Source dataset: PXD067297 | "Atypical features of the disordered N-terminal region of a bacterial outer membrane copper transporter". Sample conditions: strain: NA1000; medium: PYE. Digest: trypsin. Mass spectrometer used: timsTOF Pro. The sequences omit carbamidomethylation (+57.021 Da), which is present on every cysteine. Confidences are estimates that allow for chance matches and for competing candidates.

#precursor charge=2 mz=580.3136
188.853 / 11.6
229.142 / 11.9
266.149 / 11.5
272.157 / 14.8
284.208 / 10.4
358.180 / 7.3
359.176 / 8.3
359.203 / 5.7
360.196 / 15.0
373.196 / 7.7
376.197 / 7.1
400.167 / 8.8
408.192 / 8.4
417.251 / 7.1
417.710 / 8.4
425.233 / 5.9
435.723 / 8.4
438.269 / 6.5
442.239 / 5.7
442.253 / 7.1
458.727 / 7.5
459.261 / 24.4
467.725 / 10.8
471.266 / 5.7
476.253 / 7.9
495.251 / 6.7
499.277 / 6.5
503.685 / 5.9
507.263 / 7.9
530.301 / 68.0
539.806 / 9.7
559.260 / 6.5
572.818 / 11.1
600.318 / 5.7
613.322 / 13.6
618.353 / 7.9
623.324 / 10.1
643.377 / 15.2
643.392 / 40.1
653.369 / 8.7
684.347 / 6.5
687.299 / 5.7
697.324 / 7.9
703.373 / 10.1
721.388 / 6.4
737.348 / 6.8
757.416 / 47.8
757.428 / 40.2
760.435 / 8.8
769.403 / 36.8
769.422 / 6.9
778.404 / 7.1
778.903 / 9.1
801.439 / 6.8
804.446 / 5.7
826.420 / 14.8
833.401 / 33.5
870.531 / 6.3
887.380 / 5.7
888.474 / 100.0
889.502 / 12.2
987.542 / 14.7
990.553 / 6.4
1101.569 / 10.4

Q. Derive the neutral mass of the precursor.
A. Result 1158.613 Da; calc: (m/z − 1.00728) × 2.

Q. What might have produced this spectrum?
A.
#1 TAVMNLAVNAR: near certain

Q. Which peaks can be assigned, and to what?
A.
360.196 y3
459.261 y4
530.301 y5
643.392 y6
757.428 y7
888.474 y8
987.542 y9
272.157 b3
442.239 y4-NH3
684.347 b7-NH3

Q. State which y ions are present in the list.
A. y3, y4, y5, y6, y7, y8 and y9.

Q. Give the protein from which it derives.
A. histidine kinase (cckA, A0A0H3C8Q4), residues 426 to 436.

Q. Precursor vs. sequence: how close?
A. Error -4.5 ppm vs. calculated m/z 580.3162.

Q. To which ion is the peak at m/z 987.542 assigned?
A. The peak at m/z 987.542 comes from y9, that is, the last 9 residues (VMNLAVNAR), charge 1+.